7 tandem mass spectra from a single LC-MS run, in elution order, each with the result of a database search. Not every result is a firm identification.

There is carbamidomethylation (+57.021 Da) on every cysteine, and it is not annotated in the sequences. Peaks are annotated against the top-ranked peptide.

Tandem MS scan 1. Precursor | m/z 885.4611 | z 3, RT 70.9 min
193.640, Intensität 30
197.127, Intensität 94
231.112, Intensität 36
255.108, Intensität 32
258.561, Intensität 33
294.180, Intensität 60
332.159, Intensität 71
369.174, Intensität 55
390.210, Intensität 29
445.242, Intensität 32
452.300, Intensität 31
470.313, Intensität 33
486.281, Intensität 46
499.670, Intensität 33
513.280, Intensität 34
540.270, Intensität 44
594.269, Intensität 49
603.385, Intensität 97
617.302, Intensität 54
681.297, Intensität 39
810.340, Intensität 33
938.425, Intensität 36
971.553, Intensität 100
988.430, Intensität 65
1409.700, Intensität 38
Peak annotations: 294.180 y2, 369.174 internal-PEAA, 486.281 y9(2+), 513.280 b5, 603.385 y5, 971.553 y9
Candidates, best first: {"NKQAAGTEGLATPVVEDPEAAPVIFK with an M+2 precursor": 0.40, "N[Deamidated]KQAAGTEGLATPVVEDPEAAPVIFK with an M+1 precursor": 0.15}

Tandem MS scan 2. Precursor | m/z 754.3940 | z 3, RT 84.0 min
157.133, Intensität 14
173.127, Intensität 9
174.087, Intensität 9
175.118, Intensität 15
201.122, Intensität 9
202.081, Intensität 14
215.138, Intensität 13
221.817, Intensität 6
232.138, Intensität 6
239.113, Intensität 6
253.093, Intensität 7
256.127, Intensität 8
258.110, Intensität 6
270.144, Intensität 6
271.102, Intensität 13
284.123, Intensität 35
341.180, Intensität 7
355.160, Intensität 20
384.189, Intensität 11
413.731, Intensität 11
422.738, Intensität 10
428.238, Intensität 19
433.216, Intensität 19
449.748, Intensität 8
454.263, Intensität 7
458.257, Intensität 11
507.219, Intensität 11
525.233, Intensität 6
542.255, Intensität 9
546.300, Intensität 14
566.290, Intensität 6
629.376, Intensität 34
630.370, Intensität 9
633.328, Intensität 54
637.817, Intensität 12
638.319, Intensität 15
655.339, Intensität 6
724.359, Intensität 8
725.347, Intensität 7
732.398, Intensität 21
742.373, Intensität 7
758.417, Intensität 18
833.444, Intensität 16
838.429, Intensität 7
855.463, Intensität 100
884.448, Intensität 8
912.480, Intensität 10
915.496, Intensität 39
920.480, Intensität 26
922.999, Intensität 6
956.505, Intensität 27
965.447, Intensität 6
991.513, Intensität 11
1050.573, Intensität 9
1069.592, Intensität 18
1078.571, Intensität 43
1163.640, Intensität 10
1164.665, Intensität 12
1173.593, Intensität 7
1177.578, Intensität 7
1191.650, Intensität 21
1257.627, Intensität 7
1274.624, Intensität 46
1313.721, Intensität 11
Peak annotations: 173.127 internal-SL-CO, 174.087 a2, 175.118 y1, 201.122 internal-SL, 202.081 b2, 258.110 internal-GEA, 271.102 b3-H2O, 284.123 internal-PGE, 355.160 internal-PGEA, 384.189 b4-H2O, 433.216 y4, 542.255 b6-H2O, 546.300 y5, 633.328 y6, 637.817 y13(2+), 638.319 y13(2+) iso1, 655.339 b7-H2O, 732.398 y7, 742.373 b8-H2O, 833.444 y8, 855.463 b9-H2O, 920.480 y9, 991.513 y10, 1177.578 y12, 1274.624 y13
Candidates, best first: {"NSSLSAISLLPGEASTVSISGNR with an M+1 precursor": 0.99}
Chemical formula: C94H162N28O36; Share of listed intensity explained: 51%; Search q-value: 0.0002; Protein match: Iron(III) dicitrate transport protein FecA (fecA, A0A0K2G9R9)

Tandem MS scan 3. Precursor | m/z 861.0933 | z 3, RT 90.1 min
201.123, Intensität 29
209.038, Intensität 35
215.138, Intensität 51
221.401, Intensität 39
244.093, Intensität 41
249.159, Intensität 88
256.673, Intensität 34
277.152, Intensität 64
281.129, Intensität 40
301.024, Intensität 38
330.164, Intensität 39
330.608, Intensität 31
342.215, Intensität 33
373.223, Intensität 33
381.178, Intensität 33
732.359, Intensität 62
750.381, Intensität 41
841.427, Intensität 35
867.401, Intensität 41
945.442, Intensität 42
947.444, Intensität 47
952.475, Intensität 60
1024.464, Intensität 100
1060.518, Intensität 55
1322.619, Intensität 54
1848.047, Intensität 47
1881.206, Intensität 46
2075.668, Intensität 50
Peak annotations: 215.138 a2, 330.164 b3, 732.359 y6, 1024.464 y8, 1322.619 y11
Candidates, best first: {"ELSSLGTVETLQANLYESNDIQR with an M+1 precursor": 0.60}

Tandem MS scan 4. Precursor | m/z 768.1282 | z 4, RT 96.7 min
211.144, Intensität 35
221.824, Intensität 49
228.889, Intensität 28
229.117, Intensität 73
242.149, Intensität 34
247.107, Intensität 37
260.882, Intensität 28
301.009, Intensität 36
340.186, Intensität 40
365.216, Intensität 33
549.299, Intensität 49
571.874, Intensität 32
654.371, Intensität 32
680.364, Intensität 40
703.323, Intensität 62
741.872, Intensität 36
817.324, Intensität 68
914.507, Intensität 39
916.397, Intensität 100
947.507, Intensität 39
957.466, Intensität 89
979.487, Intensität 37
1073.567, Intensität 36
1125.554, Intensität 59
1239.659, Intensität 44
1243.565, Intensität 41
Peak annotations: 340.186 internal-PIE, 680.364 b6, 817.324 y6, 916.397 y7, 957.466 b8, 1125.554 b10, 1243.565 y10
Candidates, best first: {"KPDPIEYNPAIPIETFDVIVTDECHR with an M+1 precursor": 0.60}

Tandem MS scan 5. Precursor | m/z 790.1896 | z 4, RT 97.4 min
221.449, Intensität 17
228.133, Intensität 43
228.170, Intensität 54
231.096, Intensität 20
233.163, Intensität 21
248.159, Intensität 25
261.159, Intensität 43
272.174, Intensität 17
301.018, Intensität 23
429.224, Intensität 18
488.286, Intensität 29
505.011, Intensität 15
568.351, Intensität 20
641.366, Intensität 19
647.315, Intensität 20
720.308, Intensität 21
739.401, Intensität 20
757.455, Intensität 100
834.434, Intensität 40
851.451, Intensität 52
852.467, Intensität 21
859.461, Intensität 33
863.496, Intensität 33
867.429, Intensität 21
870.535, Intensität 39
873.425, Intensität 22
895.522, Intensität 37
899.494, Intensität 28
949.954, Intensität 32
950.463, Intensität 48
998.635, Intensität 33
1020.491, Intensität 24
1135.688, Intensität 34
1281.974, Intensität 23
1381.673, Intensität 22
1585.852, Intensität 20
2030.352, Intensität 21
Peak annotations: 429.224 internal-PPPH, 568.351 y10(2+), 757.455 y7, 870.535 y8, 895.522 y24(3+), 998.635 y9, 1135.688 y10
Candidates, best first: {"TLEEPPPHVVFIFATTEIHKIPATILSR with an M+1 precursor": 0.60}

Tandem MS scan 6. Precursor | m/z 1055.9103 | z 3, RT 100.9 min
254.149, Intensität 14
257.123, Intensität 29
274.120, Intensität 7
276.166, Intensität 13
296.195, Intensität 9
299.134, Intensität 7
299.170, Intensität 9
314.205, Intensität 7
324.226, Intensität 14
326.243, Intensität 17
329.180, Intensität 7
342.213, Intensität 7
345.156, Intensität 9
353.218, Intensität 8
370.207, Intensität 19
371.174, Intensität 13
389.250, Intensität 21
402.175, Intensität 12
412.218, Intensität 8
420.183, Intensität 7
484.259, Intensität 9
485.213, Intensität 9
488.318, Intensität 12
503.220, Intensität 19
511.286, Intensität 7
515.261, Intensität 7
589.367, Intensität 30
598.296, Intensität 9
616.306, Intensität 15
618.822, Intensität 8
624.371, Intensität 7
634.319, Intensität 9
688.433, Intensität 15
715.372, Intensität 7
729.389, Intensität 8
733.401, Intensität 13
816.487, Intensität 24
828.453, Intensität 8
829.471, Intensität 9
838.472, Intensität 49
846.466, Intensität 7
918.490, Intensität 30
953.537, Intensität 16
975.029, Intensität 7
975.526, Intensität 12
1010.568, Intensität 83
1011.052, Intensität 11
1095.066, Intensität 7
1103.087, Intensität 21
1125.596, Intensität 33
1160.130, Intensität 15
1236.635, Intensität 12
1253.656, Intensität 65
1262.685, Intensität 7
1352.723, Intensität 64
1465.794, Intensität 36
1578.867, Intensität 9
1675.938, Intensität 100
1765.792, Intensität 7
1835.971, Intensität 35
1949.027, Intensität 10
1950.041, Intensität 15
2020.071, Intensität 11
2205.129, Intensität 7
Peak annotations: 257.123 internal-GQA, 274.120 internal-LC, 276.166 y2, 296.195 internal-VLT-H2O, 299.170 internal-IGQ, 314.205 internal-VLT, 324.226 internal-PLL, 326.243 b3, 329.180 internal-QVT, 345.156 internal-ALC, 370.207 internal-IGQA, 371.174 internal-LCP, 389.250 y3, 484.259 internal-LCPL, 488.318 y4, 589.367 y5, 618.822 y11-NH3(2+), 624.371 b7-H2O, 688.433 y6, 733.401 y13(2+), 816.487 y7, 828.453 b9-H2O, 829.471 y15-H2O(2+), 838.472 y15(2+), 846.466 b9, 918.490 y16(2+), 953.537 y8, 975.029 y17(2+), 975.526 y17(2+) iso1, 1010.568 y9, 1103.087 y20(2+), 1125.596 y10, 1236.635 y11-NH3, 1253.656 y11, 1352.723 y12, 1465.794 y13, 1578.867 y14, 1675.938 y15, 1835.971 y16, 1949.027 y17, 1950.041 y17 iso1, 2020.071 y18, 2205.129 y20
Candidates, best first: {"IVLTGGTGFIGQALCPLLVQDGHQVTVLTR with an M+2 precursor": 0.98}
Chemical formula: C141H235N39O41S; Share of listed intensity explained: 82%; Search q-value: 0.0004; Protein match: Epimerase family protein YfcH (NITMOv2_0139, A0A0K2G6U5)

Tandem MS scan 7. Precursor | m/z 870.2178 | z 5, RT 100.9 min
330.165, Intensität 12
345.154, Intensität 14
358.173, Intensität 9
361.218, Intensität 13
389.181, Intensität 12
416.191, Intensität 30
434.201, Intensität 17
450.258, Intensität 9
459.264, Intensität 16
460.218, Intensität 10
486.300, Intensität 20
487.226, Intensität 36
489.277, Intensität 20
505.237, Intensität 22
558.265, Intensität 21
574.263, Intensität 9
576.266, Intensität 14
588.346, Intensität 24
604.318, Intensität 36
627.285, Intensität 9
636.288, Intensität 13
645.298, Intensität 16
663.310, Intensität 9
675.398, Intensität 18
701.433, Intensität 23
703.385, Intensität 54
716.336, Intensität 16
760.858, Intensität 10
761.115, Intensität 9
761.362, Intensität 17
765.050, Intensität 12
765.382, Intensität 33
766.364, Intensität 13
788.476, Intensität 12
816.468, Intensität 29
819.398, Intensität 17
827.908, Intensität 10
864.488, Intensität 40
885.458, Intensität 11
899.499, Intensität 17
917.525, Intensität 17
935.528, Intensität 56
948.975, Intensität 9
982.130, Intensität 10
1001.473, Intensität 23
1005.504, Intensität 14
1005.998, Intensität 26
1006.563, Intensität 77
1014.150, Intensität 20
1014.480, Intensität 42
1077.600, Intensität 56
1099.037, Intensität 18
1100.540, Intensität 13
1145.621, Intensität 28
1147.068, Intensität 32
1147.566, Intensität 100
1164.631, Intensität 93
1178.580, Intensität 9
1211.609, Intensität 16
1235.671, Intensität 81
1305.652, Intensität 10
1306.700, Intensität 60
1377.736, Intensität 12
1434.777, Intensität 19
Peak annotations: 450.258 b8-H2O(2+), 459.264 b8(2+), 604.318 b5, 703.385 b6, 788.476 a7, 816.468 b7, 899.499 b8-H2O, 917.525 b8, 1001.473 y9, 1014.150 y27(3+), 1014.480 y27(3+) iso1, 1100.540 y10, 1145.621 b10, 1305.652 b11
Candidates, best first: {"RVFSNVITLDCPPYETLFGNDHVFAQSHVMGDIAGFYK with an M+2 precursor": 0.30, "RVFSNVITLDCPPYETLFGN[Deamidated]DHVFAQSHVMGDIAGFYK with an M+1 precursor": 0.20, "RVFSNVITLDCPPYETLFGNDHVFAQ[Deamidated]SHVMGDIAGFYK with an M+1 precursor": 0.05}

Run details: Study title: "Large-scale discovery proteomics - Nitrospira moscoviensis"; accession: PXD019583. Species sampled: Nitrospira moscoviensis. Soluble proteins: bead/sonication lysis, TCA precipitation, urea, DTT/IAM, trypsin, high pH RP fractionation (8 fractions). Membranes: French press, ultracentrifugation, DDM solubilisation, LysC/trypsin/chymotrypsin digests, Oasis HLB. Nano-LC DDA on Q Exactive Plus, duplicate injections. The digesting enzyme was trypsin.